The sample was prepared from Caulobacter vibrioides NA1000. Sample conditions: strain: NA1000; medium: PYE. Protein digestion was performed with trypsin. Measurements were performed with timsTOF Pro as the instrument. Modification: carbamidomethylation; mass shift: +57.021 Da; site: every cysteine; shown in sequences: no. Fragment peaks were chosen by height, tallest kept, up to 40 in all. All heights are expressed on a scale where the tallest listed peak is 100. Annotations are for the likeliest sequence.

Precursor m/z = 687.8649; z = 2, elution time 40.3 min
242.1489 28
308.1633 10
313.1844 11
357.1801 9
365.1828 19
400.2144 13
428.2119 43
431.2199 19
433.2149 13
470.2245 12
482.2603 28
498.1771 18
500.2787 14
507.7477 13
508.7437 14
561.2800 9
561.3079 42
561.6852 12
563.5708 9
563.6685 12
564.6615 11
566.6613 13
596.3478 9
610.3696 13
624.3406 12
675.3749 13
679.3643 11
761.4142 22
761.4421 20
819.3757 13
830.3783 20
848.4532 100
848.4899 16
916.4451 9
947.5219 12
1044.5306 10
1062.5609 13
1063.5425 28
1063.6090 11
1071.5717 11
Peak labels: y3 365.1828, y5 561.3079, y7 761.4142, y8 848.4532, y9 947.5219, y10 1062.5609, b3 242.1489, b4 313.1844, b5 428.2119, y10-H2O 1044.5306, a5 400.2144, parent-NH3 2+ 679.3643
Match: AGLADVSSLPVSMK
Match probability: 99%
Modifications: none | Calculated monoisotopic mass: 1373.7225 Da | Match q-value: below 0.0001 | Protein match: Aconitate hydratase (acnA, A0A0H3CE29) | Position in protein: 31-44 | Species: Caulobacter vibrioides | Observed mass: 1373.715 Da | Peptide ends: one end was not made by the enzyme